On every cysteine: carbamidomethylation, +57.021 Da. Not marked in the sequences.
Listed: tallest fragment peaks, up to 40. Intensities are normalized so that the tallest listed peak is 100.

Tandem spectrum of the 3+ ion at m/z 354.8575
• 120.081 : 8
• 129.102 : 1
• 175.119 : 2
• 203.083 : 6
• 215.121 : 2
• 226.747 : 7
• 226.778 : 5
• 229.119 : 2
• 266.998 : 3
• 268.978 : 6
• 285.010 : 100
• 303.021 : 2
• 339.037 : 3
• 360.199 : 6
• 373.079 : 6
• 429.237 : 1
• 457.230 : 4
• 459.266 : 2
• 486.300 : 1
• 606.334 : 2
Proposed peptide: RYHFVANR
Estimated confidence: strong, 85%
Mods: none; Calculated mass: 1061.5519 Da; Share of listed intensity explained: 16%; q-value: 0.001; Neutral mass: 1061.551 Da; Specificity: one end was not made by the enzyme; Stretches of unproven order: R1-H3, A6-N7
What each peak is:
• 120.081 : 8 Imm-F
• 129.102 : 1 ?
• 175.119 : 2 y1+
• 203.083 : 6 ?
• 215.121 : 2 ?
• 226.747 : 7 ?
• 226.778 : 5 ?
• 229.119 : 2 b3++
• 266.998 : 3 ?
• 268.978 : 6 ?
• 285.010 : 100 ?
• 303.021 : 2 ?
• 339.037 : 3 ?
• 360.199 : 6 y3+
• 373.079 : 6 ?
• 429.237 : 1 a3+
• 457.230 : 4 b3+
• 459.266 : 2 y4+
• 486.300 : 1 ?
• 606.334 : 2 y5+

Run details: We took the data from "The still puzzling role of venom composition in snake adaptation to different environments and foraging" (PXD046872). Venoms from five sympatric pit viper species (Bothrocophias hyoprora, Bothrops taeniatus, Bothrops bilineatus smaragdinus, Bothrops brazili, Bothrops atrox) collected in the wild in the Amazon rainforest were compared. The aim was to see whether venom composition relates to arboreal versus terrestrial habitat or to species dispersal. Venom gland transcriptomes served as the database for shotgun proteomics of venoms pooled per species, each injected three times. Recorded for this sample: material: venom (pooled per species); extract: in-solution tryptic digest (FASP); setting: wild-caught, Amazon rainforest. The digesting enzyme was trypsin. Acquired on Orbitrap Exploris 480.